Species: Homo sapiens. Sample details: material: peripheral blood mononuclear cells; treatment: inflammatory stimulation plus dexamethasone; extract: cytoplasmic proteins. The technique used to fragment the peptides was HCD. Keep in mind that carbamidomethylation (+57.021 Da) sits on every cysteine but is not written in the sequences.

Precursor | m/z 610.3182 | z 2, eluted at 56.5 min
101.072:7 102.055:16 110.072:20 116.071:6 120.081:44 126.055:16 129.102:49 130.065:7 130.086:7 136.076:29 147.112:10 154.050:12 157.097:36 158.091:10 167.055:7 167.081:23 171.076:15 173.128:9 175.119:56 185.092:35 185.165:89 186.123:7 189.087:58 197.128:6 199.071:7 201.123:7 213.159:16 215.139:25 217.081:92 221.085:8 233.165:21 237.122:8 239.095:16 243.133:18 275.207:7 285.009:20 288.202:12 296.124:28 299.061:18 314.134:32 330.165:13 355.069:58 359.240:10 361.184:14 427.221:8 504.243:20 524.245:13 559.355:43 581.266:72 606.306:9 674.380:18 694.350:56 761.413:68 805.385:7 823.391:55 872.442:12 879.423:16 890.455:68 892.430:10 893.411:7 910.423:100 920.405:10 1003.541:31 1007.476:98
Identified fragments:
- y1 +R, 175.119
- y3 +GE, 361.184
- y4 +Y, 524.245
- y5 +G, 581.266
- y6 +L, 694.350
- y7 +E, 823.391
- y8 +S, 910.423
- y9 +P, 1007.476
- y9²⁺, 504.243
- b2 +VI, 213.159
- y1-NH3, 158.091
- y7-H2O, 805.385
- a2, 185.165
- internal PSE-H2O, 296.124
- internal PSE, 314.134
- internal SEL, 330.165
- immonium E, 102.055
- immonium Y, 136.076
Possible sequences:
1. VIPSELGYGER: 0.99
Mods: none
Formula: C54H86N14O18
Monoisotopic mass: 1218.6245 Da
Backbone bonds with an ion: 8 of 10
From protein: Peptidyl-prolyl cis-trans isomerase FKBP2 (FKBP2, P26885)
Protein positions: 105-115
Organism: Homo sapiens
Residues whose order the peaks leave open: V1-I2, G9-E10